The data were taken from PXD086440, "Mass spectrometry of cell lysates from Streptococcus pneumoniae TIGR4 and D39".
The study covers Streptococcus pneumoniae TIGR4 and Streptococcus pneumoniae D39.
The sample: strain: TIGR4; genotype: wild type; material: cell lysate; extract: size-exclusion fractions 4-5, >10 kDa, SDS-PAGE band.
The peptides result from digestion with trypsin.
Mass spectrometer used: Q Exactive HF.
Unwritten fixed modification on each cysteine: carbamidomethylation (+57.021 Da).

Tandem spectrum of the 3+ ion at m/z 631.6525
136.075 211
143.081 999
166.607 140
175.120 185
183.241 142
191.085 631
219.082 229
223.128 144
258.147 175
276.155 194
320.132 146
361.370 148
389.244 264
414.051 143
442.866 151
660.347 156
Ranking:
1. SMTAYTNHTILAEALEK: 0.90
Modified residues: none; Error: +0.4 ppm; Matched intensity: 49%; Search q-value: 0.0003; Protein match: Maltodextrin phosphorylase (malP, P29849); Residues: 305-321; Organism: Streptococcus pneumoniae; Precursor neutral mass: 1891.936 Da; Order taken from the database: S1-M2, A4-L11, A12-A14, E16-K17
Peak assignments: y(2) at 276.155 | y(3) at 389.244 | y(6) at 660.347 | b(2) at 219.082 | b(3) at 320.132 | y(2)-H2O at 258.147 | a(2) at 191.085 | imm Y at 136.075